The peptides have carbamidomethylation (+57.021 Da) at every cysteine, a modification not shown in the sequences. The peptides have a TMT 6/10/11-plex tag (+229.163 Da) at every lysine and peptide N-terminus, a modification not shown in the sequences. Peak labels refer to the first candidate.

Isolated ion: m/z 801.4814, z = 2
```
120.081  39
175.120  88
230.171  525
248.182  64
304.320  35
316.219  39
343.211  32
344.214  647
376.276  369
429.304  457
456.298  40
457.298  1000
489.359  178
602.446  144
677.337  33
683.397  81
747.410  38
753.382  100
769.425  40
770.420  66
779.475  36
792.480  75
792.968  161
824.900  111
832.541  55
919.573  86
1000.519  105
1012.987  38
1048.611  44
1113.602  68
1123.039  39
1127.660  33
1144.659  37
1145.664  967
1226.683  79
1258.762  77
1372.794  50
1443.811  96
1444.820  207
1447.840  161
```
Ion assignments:
ion	m/z
y1	376.276
y2	489.359
y3	602.446
y5	832.541
y6	919.573
y7	1048.611
y8	1145.664
y9	1258.762
b1	344.214
b2	457.298
b4	683.397
b5	770.420
b7	1000.519
b8	1113.602
b9	1226.683
y8-H2O	1127.660
a1	316.219
a2	429.304
precursor-H2O²⁺	792.480
precursor-NH3²⁺	792.968
whole tag	230.171
Peptide call: NIPESTEILK, secure
Theoretical neutral mass: 1600.9442 Da | Intensity explained: 80% | Bond coverage: 8 of 9 | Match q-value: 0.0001

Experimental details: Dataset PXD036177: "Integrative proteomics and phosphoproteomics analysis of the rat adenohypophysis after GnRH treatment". organism=Rattus norvegicus. Conditions of this sample: material: adenohypophysis; multiplexed conditions: negative control and GnRH (gonadorelin) treated. Protease used: trypsin. The fragmentation method was HCD, and the measurements were made on Q Exactive HF.